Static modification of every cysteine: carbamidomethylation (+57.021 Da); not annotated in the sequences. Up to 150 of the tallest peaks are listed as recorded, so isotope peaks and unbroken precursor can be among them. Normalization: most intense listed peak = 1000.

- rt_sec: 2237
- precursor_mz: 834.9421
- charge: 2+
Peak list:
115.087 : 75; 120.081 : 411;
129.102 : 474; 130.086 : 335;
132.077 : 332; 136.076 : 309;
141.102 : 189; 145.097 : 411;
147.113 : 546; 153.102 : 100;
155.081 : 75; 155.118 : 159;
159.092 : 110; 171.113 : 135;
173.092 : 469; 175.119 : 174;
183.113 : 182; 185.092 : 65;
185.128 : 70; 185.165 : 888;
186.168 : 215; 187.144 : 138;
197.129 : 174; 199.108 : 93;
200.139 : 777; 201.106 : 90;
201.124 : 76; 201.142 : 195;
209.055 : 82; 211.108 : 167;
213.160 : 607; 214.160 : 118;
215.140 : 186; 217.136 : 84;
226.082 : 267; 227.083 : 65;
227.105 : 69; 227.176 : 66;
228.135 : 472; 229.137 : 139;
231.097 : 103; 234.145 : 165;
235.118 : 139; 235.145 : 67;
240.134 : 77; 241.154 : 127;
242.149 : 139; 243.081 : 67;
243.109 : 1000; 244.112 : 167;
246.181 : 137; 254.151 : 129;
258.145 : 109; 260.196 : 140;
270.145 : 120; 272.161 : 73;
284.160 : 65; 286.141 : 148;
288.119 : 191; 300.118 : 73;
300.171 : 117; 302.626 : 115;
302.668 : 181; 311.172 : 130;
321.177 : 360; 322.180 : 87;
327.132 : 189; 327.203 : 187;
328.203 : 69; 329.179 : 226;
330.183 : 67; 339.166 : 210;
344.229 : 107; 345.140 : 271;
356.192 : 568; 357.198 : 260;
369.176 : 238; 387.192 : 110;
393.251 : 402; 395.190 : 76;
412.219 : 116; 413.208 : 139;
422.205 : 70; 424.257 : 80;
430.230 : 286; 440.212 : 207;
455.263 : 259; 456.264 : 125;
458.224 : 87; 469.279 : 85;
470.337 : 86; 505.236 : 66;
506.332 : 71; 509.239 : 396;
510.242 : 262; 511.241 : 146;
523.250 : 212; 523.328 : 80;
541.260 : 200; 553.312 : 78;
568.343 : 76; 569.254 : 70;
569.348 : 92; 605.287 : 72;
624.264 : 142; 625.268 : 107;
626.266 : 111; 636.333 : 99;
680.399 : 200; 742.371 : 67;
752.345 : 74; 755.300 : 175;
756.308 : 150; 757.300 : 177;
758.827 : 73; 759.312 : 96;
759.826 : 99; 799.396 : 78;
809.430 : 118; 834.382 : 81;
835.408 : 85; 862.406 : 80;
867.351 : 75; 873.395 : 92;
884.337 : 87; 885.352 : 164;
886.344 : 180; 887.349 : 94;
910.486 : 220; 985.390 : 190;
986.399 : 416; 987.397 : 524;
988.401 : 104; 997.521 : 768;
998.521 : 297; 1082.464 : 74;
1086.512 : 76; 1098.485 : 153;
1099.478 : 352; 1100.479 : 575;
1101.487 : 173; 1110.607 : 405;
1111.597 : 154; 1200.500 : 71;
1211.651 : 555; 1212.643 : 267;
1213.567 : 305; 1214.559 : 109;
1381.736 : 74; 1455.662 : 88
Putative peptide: TADGLTLSTESSIFVK (prob. 99%)
PTMs: none
Chemical formula: C73H121N17O27
Calculated monoisotopic mass: 1667.8618 Da
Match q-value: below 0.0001
Neutral mass: 1667.870 Da
Stretches of unproven order: T1-A2, T9-E10
Peak identities:
120.081: Imm-F
129.102: y1-H2O
130.086: y1-NH3
145.097: a2
147.113: y1
155.081: b2-H2O
173.092: b2
246.181: y2
254.151: internal GLT-H2O
272.161: internal GLT
286.141: internal DGL
288.119: b3
327.132: b4-H2O
345.140: b4
393.251: y3
430.230: a5
440.212: b5-H2O
458.224: b5
506.332: y4
541.260: b6-H2O
680.399: y6
910.486: y8
997.521: y9
998.521: y9+i
1110.607: y10
1211.651: y11
Likely co-fragmented peptide: VINQLLTEMDGMSSK (2+, m/z 833.41): b2 213.160, y2 234.145, y3 321.177, b3 327.203, b4 455.263, y5 509.239, b5 568.343, y6 624.264, y9 985.390, y10 1098.485

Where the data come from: This sample is of Echinococcus multilocularis origin. Conditions of this sample: material: metacestode vesicle tissue; method: nanoLC C18, Q Exactive, data-dependent label-free. enzyme=trypsin. Acquired with HCD fragmentation.